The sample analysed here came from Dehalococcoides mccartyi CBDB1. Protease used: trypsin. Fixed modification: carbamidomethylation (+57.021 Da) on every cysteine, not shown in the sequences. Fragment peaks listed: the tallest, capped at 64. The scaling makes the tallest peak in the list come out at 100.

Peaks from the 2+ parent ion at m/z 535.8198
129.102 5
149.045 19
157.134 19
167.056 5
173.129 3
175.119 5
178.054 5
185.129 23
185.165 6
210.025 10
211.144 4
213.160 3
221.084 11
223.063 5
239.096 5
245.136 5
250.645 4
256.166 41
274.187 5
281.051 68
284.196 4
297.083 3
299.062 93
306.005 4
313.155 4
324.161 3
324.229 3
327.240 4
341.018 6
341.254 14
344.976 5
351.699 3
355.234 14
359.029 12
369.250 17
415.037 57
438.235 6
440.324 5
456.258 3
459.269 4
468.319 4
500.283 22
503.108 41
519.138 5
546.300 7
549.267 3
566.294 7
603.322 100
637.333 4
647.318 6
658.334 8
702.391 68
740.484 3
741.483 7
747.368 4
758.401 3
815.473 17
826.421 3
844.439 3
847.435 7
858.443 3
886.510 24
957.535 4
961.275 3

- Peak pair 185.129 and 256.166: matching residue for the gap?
  A residue mass of 71.037, that of alanine (A), matches the observed gap of 71.037.

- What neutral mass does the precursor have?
  By the relation M = (m/z − 1.00728) × 2, M is 1069.625 Da.

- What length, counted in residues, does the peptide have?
  The peptide has 11 residues.

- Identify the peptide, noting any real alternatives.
  LAALVGSANVR
Reliability: 0.99
Other contenders: none found

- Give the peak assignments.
  175.119 (y1 +R), 274.187 (y2 +V), 459.269 (y4 +AN), 546.300 (y5 +S), 603.322 (y6 +G), 702.391 (y7 +V), 351.699 (y7++), 815.473 (y8 +L), 886.510 (y9 +A), 185.129 (b2 +LA), 256.166 (b3 +A), 369.250 (b4 +L), 468.319 (b5 +V), 157.134 (a2), 341.254 (a4), 440.324 (a5), 284.196 (internal ALV), 355.234 (internal AALV)